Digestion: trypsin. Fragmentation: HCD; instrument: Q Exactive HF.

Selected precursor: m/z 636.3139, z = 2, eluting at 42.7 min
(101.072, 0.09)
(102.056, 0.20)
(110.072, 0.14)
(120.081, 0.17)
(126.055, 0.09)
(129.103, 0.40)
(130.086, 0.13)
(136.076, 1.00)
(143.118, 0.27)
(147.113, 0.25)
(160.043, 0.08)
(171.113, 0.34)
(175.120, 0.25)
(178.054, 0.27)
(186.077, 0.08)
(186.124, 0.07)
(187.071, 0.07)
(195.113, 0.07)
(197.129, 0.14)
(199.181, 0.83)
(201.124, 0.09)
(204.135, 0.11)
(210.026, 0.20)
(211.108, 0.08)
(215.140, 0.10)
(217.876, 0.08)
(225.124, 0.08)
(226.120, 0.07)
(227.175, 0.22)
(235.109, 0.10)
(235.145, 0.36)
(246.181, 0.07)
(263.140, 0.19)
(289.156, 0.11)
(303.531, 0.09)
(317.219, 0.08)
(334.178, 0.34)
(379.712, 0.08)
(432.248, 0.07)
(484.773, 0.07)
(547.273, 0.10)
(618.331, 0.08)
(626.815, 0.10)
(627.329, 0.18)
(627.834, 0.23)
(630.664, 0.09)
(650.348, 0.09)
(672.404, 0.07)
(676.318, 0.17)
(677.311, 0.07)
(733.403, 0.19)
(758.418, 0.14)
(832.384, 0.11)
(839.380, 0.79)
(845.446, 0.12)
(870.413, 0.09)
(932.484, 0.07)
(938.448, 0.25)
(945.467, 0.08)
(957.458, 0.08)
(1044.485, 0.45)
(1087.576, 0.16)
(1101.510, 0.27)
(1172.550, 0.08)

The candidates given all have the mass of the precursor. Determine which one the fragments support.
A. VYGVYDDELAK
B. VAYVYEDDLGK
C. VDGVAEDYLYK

Final answer: B, VAYVYEDDLGK.

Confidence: secure, 99%
Peak labels: {"immonium Y": 136.076, "y7": 839.380, "y1-H2O": 129.103, "b2": 171.113, "b3": 334.178, "a2": 143.118, "y9": 1101.510, "y1": 147.113, "y8": 938.448, "immonium E": 102.056, "y6": 676.318, "y1-NH3": 130.086, "y2": 204.135, "y5": 547.273, "y10": 1172.550, "y3": 317.219, "y4": 432.248, "y2-H2O": 186.124}